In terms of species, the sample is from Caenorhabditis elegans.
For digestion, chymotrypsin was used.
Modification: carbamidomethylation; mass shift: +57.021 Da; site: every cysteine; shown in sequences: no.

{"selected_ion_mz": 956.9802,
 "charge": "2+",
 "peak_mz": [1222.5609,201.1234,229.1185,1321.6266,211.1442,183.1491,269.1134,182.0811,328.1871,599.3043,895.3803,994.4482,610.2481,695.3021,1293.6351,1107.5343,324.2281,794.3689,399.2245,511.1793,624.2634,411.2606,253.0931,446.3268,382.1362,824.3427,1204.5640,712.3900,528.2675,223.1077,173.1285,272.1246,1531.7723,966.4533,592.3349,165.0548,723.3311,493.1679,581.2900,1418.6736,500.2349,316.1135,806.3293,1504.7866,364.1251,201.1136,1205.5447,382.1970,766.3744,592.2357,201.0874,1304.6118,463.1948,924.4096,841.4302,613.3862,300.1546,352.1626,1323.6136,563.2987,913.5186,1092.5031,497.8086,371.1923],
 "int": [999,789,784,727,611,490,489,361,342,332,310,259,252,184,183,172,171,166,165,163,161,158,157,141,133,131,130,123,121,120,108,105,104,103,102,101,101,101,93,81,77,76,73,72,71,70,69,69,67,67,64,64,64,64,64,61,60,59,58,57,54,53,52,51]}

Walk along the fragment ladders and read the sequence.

The uncharged mass of the precursor at m/z 956.9802 (2+) is 1911.946 Da.

y ladder, read from the C-terminal end, beginning with water plus a proton (19.018):
y1 182.0811: +163.0633 = Y
y2 269.1134: +87.0323 = S
y3 382.1970: +113.0836 = L/I
y5 592.3349: +210.1379 = possibly L/I + P
Gap from the last y ion to MH+: 1320.62 = an unassigned stretch

Starting from a proton (1.007), the b series reads from the N-terminus:
b2 229.1185: +228.1112 = possibly D + L/I, or E + V, or M + P
b3 328.1871: +99.0686 = V
b4 399.2245: +71.0374 = A
b5 528.2675: +129.0430 = E
b6 599.3043: +71.0368 = A
b7 712.3900: +113.0857 = L/I
b8 841.4302: +129.0402 = E
b10 1107.5343: +266.1041 = possibly E + H
b11 1222.5609: +115.0266 = D
b12 1321.6266: +99.0657 = V
b13 1418.6736: +97.0470 = P
b14 1531.7723: +113.0987 = L/I
MH+ minus water minus the last b ion: 363.17 = an unassigned stretch

Together the steps give <228.1112>VAEALE<266.1041>DVPLLSY, with each open stretch written as its mass. Each L may be isoleucine.

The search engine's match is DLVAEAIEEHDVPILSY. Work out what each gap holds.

DL accounts for the 228.1112 gap (calc. 228.111).
EH accounts for the 266.1041 gap (calc. 266.102).
Whole peptide: calculated 1911.947 Da, measured 1911.946.

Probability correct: 0.99
Peak labels: 1222.5609 b11 | 201.1234 a2 | 229.1185 b2 | 1321.6266 b12 | 211.1442 internal PI | 183.1491 internal PI-CO | 269.1134 y2 | 182.0811 y1 | 328.1871 b3 | 599.3043 b6 | 1293.6351 a12 | 1107.5343 b10 | 324.2281 internal PIL | 399.2245 b4 | 511.1793 internal EEHD | 411.2606 internal PILS | 253.0931 internal HD | 382.1362 internal EHD | 712.3900 b7 | 528.2675 b5 | 272.1246 internal AEA | 1531.7723 b14 | 592.3349 y5 | 581.2900 b6-H2O | 1418.6736 b13 | 364.1251 internal EHD-H2O | 382.1970 y3 | 201.0874 internal AE | 841.4302 b8 | 300.1546 internal VAE | 352.1626 internal HDV | 371.1923 internal VAEA